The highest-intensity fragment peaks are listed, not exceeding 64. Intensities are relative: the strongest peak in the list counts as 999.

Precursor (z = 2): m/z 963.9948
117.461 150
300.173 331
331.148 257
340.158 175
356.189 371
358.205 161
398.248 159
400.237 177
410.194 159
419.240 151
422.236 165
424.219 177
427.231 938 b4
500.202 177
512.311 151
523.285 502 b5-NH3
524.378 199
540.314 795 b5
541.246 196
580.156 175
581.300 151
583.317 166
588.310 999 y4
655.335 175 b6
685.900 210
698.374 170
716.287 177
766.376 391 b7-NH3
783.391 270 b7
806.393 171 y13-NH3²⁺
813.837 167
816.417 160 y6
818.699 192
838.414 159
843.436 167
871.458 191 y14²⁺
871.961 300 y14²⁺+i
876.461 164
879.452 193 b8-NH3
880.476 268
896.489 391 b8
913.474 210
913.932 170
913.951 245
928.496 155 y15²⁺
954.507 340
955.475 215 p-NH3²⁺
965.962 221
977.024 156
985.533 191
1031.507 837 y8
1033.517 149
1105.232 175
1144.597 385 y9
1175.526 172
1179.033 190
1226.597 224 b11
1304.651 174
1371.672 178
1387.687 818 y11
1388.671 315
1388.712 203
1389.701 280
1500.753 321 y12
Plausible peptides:
- ANLQIDQINTDLNLE[Carbamidomethyl]R 70%
- other 30%

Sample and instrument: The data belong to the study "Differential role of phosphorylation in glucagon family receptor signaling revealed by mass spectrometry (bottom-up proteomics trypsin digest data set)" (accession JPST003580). The analysed material came from Homo sapiens. Sample conditions: strain: FreeStyle 293-F; material: cells; treatment: glucagon (1-29); dose: 1 µM; time: 10 min. Protein digestion was performed with trypsin.